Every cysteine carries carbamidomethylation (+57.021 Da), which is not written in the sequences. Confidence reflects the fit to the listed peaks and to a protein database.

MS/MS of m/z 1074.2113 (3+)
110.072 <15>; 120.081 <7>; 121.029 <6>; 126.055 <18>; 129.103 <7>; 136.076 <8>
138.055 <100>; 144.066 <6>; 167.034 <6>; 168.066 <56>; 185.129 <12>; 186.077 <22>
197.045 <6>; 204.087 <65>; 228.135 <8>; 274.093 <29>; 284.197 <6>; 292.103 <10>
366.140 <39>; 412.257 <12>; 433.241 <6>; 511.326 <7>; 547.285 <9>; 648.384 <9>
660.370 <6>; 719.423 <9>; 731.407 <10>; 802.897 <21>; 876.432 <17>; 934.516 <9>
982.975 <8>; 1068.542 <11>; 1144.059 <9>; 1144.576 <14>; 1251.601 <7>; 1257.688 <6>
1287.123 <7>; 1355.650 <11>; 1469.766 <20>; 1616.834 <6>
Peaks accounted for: 433.241 -> y4 | 547.285 -> y5 | 660.370 -> y6 | 731.407 -> y7 | 1257.688 -> y12 | 1469.766 -> y14 | 1616.834 -> y15 | 1144.059 -> y21^2 | 1251.601 -> y23^2 | 1287.123 -> y24^2 | 1355.650 -> y25^2 | 185.129 -> b2 | 284.197 -> b3 | 412.257 -> b4 | 511.326 -> b5 | 648.384 -> b6 | 719.423 -> b7 | 934.516 -> b9 | 802.897 -> b15^2 | 876.432 -> b16^2 | 129.103 -> y1-H2O | 1068.542 -> prec-NH3^3 | 110.072 -> H immonium | 120.081 -> F immonium
Proposed peptides: {"ALVQVHASQPSSFHDFPDLGQEVALNANTK": "firm, 99%"}
PTMs: none; Monoisotopic mass: 3219.5949 Da; Matched intensity: 38%; Bonds covered: 14 of 29; Source protein: Apolipoprotein B-100 (APOB, P04114); Protein positions: 3598-3627; Precursor neutral mass: 3219.612 Da; Order not shown by the fragments: A1-L2, S8-Q9, P10-D15, P17-D18, L19-V23, A27-K30

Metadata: The biological material was derived from Homo sapiens. Recorded for this sample: material: blood plasma. Fragmentation: HCD.